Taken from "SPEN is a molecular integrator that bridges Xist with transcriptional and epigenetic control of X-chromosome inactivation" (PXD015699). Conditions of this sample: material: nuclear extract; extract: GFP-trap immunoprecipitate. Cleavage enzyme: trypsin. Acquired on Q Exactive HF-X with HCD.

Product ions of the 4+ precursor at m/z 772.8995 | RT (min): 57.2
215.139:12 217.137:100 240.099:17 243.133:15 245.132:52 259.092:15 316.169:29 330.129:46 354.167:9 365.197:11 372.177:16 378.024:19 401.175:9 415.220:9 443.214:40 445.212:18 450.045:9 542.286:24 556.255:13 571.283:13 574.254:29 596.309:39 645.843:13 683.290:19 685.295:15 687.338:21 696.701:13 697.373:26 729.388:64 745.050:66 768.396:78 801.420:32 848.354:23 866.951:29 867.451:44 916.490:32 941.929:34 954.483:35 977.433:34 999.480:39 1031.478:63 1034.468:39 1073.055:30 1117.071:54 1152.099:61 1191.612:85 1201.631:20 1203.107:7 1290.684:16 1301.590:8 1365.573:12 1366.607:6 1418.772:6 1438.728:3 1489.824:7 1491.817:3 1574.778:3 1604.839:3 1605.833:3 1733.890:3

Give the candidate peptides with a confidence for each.
MIAEELVASGGAQVQDAKVPVEHPQAAGASK, probability 0.99

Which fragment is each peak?
215.139: internal-EL-CO, 217.137: a2, 243.133: internal-EL, 245.132: b2, 259.092: internal-EE, 316.169: b3, 330.129: internal-AEE, 354.167: internal-EEL-H2O, 365.197: y8++, 372.177: internal-EEL, 443.214: internal-IAEE, 445.212: b4, 574.254: b5, 596.309: y12++, 645.843: y13++, 687.338: b6, 696.701: y21+++, 729.388: y8, 768.396: y24+++, 801.420: y25+++, 866.951: y17++, 867.451: y17++ iso1, 916.490: y18++, 1073.055: y22++, 1152.099: y24++, 1191.612: y12, 1201.631: y25++, 1290.684: y13, 1418.772: y14, 1489.824: y15, 1604.839: y16, 1605.833: y16 iso1

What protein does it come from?
Leucine-rich repeat and WD repeat-containing protein 1 (LRWD1, Q8BUI3), residues 194 to 224.